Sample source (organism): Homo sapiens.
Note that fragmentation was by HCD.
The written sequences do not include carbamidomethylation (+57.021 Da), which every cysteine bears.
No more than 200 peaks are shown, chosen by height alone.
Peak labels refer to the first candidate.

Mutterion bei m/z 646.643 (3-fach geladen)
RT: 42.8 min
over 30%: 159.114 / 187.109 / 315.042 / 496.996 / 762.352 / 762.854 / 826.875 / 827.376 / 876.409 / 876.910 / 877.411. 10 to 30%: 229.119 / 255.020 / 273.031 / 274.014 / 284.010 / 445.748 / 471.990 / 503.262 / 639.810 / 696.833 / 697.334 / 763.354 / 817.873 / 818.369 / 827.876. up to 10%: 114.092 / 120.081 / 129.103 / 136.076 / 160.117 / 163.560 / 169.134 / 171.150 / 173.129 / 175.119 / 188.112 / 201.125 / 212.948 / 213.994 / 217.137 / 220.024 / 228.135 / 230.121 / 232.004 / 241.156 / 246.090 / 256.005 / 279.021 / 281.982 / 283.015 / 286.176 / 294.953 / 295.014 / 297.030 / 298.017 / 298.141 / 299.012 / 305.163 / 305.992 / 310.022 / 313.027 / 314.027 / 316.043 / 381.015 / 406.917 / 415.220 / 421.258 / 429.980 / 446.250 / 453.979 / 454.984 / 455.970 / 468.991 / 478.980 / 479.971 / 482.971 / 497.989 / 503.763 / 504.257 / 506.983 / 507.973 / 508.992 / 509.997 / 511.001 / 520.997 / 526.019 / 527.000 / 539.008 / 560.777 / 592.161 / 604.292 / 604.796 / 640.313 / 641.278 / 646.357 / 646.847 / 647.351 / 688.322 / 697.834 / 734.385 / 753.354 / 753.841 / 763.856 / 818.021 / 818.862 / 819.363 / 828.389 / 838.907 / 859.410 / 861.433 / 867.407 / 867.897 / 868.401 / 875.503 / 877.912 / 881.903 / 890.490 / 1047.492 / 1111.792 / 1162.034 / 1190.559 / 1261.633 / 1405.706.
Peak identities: 175.119 = y1; 421.258 = y3; 734.385 = y6; 890.490 = y7; 445.748 = y7^2; 503.262 = y8^2; 560.777 = y9^2; 604.292 = y10^2; 639.810 = y11^2; 696.833 = y12^2; 762.352 = y13^2; 826.875 = y14^2; 876.409 = y15^2; 187.109 = b2; 286.176 = b3; 415.220 = b4; 818.369 = b8; 305.163 = y2-NH3; 1190.559 = y10-NH3; 688.322 = y12-NH3^2; 753.354 = y13-H2O^2; 753.841 = y13-NH3^2; 817.873 = y14-H2O^2; 867.407 = y15-H2O^2; 867.897 = y15-NH3^2; 159.114 = a2; 201.125 = internal VE-CO; 229.119 = internal VE; 246.090 = internal MN; 120.081 = immonium F; 160.117 = a2 isotope; 188.112 = b2 isotope; 230.121 = internal VE isotope; 446.250 = y7^2 isotope; 503.763 = y8^2 isotope; 604.796 = y10^2 isotope; 640.313 = y11^2 isotope; 697.334 = y12^2 isotope; 697.834 = y12^2 2nd isotope; 762.854 = y13^2 isotope; 763.354 = y13^2 2nd isotope; 763.856 = y13^2 3rd isotope; 827.376 = y14^2 isotope; 827.876 = y14^2 2nd isotope; 868.401 = y15-NH3^2 isotope; 876.910 = y15^2 isotope; 877.411 = y15^2 2nd isotope; 877.912 = y15^2 3rd isotope
Peptide call: SVVEMNASDDRSPEVFR
Assignment confidence: 0.99
Other possibilities: -
Calculated mass: 1936.8949 Da; Bonds covered: 12 of 16; Taxon: Homo sapiens; Precursor neutral mass: 1936.907 Da; Order taken from the database: S1-V2, S12-E14, V15-F16